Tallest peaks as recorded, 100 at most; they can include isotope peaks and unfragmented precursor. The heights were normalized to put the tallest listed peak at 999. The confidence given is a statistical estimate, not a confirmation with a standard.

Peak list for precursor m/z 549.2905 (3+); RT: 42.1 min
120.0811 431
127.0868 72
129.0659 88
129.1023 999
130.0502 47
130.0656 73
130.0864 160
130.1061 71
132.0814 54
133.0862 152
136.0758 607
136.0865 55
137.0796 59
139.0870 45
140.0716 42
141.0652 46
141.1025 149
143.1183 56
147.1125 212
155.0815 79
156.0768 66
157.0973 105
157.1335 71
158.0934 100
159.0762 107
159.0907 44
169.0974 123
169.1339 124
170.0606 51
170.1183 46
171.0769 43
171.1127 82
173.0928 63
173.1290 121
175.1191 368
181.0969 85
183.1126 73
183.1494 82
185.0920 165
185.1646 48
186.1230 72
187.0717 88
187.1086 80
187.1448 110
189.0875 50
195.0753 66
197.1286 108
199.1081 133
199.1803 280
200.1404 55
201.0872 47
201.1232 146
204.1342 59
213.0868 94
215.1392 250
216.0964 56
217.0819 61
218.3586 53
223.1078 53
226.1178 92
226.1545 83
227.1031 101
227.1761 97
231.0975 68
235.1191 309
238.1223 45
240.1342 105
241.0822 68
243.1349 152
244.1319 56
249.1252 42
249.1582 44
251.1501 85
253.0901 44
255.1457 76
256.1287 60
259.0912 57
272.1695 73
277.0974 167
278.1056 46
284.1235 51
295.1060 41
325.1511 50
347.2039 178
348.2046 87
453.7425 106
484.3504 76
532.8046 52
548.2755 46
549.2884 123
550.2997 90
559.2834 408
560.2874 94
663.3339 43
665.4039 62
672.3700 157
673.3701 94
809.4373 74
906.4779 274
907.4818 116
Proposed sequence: ILEESPAPHLPDATR (99%)
Chemical formula: C72H116N20O24
Monoisotopic mass: 1644.8471 Da
Precursor error: +1.5 ppm
Matched intensity: 23%
Backbone bonds with an ion: 7 of 14
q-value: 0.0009
Peak identities:
| m/z | ion |
|---|---|
| 559.2834 | y(5) |
| 175.1191 | y(1) |
| 199.1803 | a(2) |
| 906.4779 | y(8) |
| 347.2039 | y(3) |
| 672.3700 | y(6) |
| 549.2884 | precursor(3+) |
| 907.4818 | y(8) iso1 |
| 453.7425 | y(8)(2+) |
| 158.0934 | y(1)-17 |
| 227.1761 | b(2) |
| 673.3701 | y(6) iso1 |
| 560.2874 | y(5) iso1 |
| 348.2046 | y(3) iso1 |
| 809.4373 | y(7) |
| 223.1078 | y(4)-17(2+) |

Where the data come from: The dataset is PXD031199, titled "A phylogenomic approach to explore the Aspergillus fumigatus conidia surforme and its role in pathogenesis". Sample conditions: material: conidial surface peptides (trypsin shaving); medium: potato dextrose agar. Proteolysis: trypsin. MS/MS acquired on Q Exactive HF.